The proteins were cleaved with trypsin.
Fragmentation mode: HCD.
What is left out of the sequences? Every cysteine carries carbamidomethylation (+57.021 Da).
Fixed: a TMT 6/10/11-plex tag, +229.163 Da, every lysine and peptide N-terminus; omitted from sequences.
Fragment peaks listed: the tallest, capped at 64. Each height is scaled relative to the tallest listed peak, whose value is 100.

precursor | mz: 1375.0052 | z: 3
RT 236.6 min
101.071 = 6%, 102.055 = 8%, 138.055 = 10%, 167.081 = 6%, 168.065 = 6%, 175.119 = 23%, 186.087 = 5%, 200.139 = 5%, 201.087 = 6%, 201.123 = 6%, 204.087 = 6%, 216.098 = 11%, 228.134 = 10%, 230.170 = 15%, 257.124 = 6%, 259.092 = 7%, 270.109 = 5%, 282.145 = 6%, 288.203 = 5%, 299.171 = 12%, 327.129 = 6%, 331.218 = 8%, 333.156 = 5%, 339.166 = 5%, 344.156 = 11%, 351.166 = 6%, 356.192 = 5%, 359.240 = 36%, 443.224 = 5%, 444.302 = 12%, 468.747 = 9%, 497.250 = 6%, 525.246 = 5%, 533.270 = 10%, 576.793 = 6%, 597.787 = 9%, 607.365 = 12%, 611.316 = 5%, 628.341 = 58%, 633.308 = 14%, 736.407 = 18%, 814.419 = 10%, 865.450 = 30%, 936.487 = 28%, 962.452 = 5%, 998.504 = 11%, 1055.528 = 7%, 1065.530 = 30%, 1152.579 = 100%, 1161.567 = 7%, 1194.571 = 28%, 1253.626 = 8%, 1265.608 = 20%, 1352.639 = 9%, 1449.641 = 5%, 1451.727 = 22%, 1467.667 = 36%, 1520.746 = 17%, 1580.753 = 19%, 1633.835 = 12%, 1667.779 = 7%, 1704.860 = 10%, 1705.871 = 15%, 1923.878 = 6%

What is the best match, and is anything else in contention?
TLYEEAEEASDISQQVANLAIS[Phospho]PTTPGPSWPGDALR - 98%

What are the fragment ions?
175.12 is y1 | 288.20 is y2 | 359.24 is y3 | 628.34 is y6 | 814.42 is y7 | 998.50 is y9 | 1055.53 is y10 | 1152.58 is y11 | 576.79 is y11++ | 1253.63 is y12 | 1451.73 is y14 | 331.22 is b1 | 444.30 is b2 | 607.37 is b3 | 736.41 is b4 | 865.45 is b5 | 936.49 is b6 | 1065.53 is b7 | 1194.57 is b8 | 1265.61 is b9 | 1352.64 is b10 | 1467.67 is b11 | 1580.75 is b12 | 1667.78 is b13 | 611.32 is y6-NH3 | 1520.75 is y15-H3PO4 | 1633.84 is y16-H3PO4 | 1704.86 is y17-H3PO4 | 186.09 is AN internal | 200.14 is QV-CO internal | 201.09 is EA internal | 201.12 is IS internal | 216.10 is SQ internal | 228.13 is QV internal | 257.12 is QQ internal | 259.09 is EE internal | 270.11 is PGD internal | 299.17 is QVA internal | 339.17 is PGPS internal | 344.16 is SQQ internal | 356.19 is QQV internal | 443.22 is SQQV internal | 525.25 is PGPSW internal | 101.07 is immonium Q | 102.06 is immonium E | 230.17 is tag ion | 1705.87 is y17-H3PO4 M+1

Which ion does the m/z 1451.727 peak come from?
Identity of m/z 1451.727: y14 - the last 14 residues (PTTPGPSWPGDALR), charge 1+.

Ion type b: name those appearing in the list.
b1, b2, b3, b4, b5, b6, b7, b8, b9, b10, b11, b12 and b13.

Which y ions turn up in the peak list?
y1, y2, y3, y6, y7, y9, y10, y11, y12 and y14.

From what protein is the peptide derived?
Neurochondrin (Ncdn, Q9Z0E0), residues 427 to 462.